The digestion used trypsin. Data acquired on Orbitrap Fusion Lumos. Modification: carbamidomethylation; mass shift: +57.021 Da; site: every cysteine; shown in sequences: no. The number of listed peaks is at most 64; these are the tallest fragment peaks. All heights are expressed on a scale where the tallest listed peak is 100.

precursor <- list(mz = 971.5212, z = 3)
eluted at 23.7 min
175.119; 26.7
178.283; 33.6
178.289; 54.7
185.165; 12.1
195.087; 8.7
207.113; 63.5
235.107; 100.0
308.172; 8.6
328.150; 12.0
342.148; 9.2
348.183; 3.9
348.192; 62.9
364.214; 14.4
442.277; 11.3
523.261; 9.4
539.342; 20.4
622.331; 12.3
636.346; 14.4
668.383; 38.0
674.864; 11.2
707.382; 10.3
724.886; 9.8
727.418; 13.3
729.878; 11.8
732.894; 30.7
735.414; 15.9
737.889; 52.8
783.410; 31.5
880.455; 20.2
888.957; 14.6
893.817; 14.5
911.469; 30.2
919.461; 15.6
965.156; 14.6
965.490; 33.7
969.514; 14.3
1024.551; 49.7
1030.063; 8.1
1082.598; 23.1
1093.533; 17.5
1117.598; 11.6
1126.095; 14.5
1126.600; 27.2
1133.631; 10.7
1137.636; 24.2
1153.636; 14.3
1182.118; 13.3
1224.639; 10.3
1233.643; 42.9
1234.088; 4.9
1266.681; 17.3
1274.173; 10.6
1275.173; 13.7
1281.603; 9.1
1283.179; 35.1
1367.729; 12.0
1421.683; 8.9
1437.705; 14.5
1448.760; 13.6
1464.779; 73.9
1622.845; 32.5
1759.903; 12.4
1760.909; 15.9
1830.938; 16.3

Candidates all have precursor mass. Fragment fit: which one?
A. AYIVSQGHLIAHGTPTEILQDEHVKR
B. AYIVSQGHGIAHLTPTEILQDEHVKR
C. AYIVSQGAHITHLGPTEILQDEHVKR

It is A, AYIVSQGHLIAHGTPTEILQDEHVKR. How many b and y ions match? 25 for A, 18 for B and 18 for C.

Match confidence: confident, 99%
Assigned peaks:
- 175.12: y1
- 539.34: y4
- 668.38: y5
- 783.41: y6
- 911.47: y7
- 1024.55: y8
- 1137.64: y9
- 1266.68: y10
- 1367.73: y11
- 1464.78: y12
- 732.89: y12^2
- 1622.85: y14
- 1759.90: y15
- 880.46: y15^2
- 1830.94: y16
- 1126.10: y20^2
- 1233.64: y22^2
- 1283.18: y23^2
- 235.11: b2
- 348.19: b3
- 969.51: b9
- 1082.60: b10
- 1153.64: b11
- 1448.76: b14
- 724.89: b14^2
- 1224.64: y22-H2O^2
- 1274.17: y23-H2O^2
- 207.11: a2
- 195.09: internal GH
- 308.17: internal GHL
- 328.15: internal PTE
- 1126.60: y20^2 13C
- 1760.91: y15 13C